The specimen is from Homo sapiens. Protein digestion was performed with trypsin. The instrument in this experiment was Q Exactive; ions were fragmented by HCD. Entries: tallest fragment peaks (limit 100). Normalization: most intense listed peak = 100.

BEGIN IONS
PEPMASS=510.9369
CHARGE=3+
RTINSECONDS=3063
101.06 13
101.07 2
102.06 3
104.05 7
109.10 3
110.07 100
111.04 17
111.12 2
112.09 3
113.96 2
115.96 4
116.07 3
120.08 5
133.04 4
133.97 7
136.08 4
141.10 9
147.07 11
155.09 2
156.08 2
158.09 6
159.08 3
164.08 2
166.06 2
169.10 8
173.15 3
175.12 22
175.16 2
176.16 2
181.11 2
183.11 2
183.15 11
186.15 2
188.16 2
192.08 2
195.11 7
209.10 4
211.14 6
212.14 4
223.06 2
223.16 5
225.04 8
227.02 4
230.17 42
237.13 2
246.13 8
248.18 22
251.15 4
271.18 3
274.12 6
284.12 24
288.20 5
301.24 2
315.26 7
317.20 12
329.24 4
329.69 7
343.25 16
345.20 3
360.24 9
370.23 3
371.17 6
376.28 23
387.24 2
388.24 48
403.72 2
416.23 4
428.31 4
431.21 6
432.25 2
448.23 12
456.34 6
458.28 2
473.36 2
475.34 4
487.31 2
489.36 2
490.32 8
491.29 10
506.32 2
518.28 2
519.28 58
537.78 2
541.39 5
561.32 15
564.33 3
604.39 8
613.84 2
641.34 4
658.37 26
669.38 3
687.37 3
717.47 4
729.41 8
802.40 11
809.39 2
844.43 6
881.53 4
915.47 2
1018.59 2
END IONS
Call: [+229.1629]-SAMPADAPLC[+57.0215]LR, 0.99
Mods: a TMT 6/10/11-plex tag on the N-terminus and carbamidomethylation on C10; Chemical formula: C62[13C]4H112N17[15N]O19S2; Calculated monoisotopic mass: 1529.7897 Da; Precursor error: -0.5 ppm; Intensity explained: 45%; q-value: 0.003; Protein: Fibromodulin (FMOD, Q06828); Position in protein: 358-369; Measured neutral mass: 1529.789 Da; Stretches of unproven order: none
Assignments: 104.05 = immonium M, 112.09 = immonium R-NH3, 133.04 = immonium C(cam), 158.09 = y1-NH3, 175.12 = y1, 230.17 = whole tag, 271.18 = y2-NH3, 284.12 = internal PAD, 288.20 = y2, 317.20 = b1, 329.69 = y5^2+, 360.24 = a2, 370.23 = b2-H2O, 371.17 = internal PLC[+57.0215], 388.24 = b2, 431.21 = y3-NH3, 448.23 = y3, 491.29 = a3, 519.28 = b3, 561.32 = y4, 641.34 = y5-NH3, 658.37 = y5, 687.37 = b5, 729.41 = y6, 802.40 = b6, 844.43 = y7, 915.47 = y8